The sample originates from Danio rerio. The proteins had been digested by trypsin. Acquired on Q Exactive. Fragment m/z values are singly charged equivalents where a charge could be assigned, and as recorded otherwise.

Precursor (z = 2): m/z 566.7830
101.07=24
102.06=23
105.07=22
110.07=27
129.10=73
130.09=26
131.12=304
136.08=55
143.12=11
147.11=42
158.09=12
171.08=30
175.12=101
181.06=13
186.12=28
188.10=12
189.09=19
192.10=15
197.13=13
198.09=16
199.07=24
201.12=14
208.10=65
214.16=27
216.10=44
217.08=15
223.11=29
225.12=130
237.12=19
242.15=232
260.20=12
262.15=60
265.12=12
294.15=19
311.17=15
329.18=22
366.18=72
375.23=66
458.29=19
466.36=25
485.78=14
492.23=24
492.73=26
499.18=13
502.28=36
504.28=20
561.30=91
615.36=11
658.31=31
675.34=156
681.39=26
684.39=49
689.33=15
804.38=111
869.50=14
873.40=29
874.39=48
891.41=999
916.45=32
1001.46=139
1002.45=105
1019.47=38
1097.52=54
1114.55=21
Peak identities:
175.12: y1 +R
262.15: y2 +S
375.23: y3 +L
504.28: y4 +E
561.30: y5 +G
675.34: y6 +N
804.38: y7 +E
891.41: y8 +S
1019.47: y9 +Q
242.15: b2 +LQ
329.18: b3 +S
158.09: y1-NH3
658.31: y6-NH3
873.40: y8-H2O
874.39: y8-NH3
1001.46: y9-H2O
1002.45: y9-NH3
225.12: b2-NH3
311.17: b3-H2O
214.16: a2
188.10: internal QS-CO
189.09: internal SE-CO
198.09: internal QS-H2O
199.07: internal SE-H2O
201.12: internal LS
216.10: internal QS
217.08: internal SE
101.07: Imm-Q
102.06: Imm-E
Potential peptides: {"LQSENGELSR": "firm, 99%"}
Calculated mass: 1131.5520 Da
Mass error: -0.5 ppm
Matched intensity: 67%
Bond coverage: 9 of 9
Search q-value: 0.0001
Protein: Myosin heavy chain 7 (myh7, F1QZW1)
Species: Danio rerio
Neutral mass: 1131.551 Da
Residues whose order the peaks leave open: none